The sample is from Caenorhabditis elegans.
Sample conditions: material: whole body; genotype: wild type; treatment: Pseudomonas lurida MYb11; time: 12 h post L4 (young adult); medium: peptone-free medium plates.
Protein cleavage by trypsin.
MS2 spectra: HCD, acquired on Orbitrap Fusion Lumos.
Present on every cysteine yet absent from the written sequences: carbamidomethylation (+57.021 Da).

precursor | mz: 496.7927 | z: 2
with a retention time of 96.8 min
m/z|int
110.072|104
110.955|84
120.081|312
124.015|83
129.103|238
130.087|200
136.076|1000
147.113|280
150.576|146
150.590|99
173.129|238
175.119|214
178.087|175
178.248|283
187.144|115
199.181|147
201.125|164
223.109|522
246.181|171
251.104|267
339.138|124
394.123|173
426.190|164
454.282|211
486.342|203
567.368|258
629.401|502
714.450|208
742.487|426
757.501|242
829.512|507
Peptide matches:
#1 YSLANVVVK	0.99
Modified residues: none | Formula: C46H77N11O13 | Mass error: +0.6 ppm | Matched intensity: 57% | Backbone bonds with an ion: 5 of 8 | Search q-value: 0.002 | Organism: Caenorhabditis elegans | Measured neutral mass: 991.571 Da | Residues whose order the peaks leave open: A4-V7
Matched peaks:
ion	m/z
immonium Y	136.076
a2+	223.109
y8+	829.512
y6+	629.401
y7+	742.487
y1+	147.113
b2+	251.104
y1-H2O+	129.103
int SL-CO	173.129
y1-NH3+	130.087
y2+	246.181
int SL	201.125